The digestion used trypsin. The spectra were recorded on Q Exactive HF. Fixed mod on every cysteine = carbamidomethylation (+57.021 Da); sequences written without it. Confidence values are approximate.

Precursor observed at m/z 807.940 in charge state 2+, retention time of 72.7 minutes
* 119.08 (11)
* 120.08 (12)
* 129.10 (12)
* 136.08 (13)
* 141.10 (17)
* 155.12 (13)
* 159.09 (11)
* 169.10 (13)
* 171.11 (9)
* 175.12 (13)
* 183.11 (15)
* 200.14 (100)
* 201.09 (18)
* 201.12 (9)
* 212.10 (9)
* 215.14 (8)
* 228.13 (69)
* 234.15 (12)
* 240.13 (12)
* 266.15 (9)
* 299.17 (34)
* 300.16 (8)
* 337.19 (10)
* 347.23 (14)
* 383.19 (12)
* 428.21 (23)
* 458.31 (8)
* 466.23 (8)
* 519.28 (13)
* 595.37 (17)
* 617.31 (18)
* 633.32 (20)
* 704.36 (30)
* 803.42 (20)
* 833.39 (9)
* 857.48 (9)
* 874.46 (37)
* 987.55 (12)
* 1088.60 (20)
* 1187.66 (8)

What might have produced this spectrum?
NIAEVTIAVANGDLSK
Assignment confidence: firm, 99%
Other candidates: none found

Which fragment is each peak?
y1-H2O	129.10
int. AV	171.11
int. VT-H2O	183.11
a2	200.14
int. AE	201.09
int. VT	201.12
int. TI	215.14
b2	228.13
y2	234.15
b3	299.17
int. AEV	300.16
y3	347.23
b4	428.21
y5	519.28
y6	633.32
y7	704.36
y8	803.42
y9	874.46
y10	987.55
y11	1088.60
y12	1187.66

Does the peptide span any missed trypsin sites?
There are none.

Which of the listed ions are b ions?
b2, b3 and b4.